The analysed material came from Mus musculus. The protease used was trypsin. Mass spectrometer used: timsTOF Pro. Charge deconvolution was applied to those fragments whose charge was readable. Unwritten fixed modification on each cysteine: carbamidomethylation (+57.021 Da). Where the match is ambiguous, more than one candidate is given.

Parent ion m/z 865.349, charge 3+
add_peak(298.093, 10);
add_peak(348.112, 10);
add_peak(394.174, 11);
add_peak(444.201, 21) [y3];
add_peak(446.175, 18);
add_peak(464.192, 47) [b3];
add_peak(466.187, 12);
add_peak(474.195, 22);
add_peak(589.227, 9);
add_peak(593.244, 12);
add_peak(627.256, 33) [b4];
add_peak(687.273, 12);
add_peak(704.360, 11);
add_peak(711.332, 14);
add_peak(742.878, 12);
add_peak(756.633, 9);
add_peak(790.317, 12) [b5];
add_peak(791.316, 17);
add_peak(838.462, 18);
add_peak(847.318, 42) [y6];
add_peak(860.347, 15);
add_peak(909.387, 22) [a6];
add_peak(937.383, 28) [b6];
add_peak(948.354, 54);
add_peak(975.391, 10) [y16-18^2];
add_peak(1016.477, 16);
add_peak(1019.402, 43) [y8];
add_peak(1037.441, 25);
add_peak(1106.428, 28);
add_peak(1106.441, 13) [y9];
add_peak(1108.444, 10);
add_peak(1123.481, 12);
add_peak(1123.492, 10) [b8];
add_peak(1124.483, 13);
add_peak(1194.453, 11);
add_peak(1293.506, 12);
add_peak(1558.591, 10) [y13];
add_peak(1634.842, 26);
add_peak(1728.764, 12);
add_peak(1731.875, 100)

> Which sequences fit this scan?
YYHYYFVSYDSSATCDQHCK
Match probability: 0.99
Alternative assignments: n/a

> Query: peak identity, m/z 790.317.
The peak at m/z 790.317 belongs to b5, i.e. the first 5 residues (YYHYY), charge 1+.